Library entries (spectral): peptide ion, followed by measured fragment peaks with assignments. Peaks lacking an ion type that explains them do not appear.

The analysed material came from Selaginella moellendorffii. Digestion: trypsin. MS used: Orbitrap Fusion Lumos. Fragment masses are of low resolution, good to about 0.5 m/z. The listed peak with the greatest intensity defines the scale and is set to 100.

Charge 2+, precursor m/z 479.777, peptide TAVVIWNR
173.2	13	b2
272.2	36	b3
289.3	7	y2
371.3	50	b4
372.4	8	b4 isotope
393.9	38	y6^2
458.4	13	y3-NH3
466.5	11	b5-H2O
470.6	94	prec-H2O^2
475.4	34	y3
588.5	85	y4
589.5	26	y4 isotope
670.6	13	b6
687.6	100	y5
688.6	37	y5 isotope
786.7	69	y6
787.7	31	y6 isotope
Certainty: near certain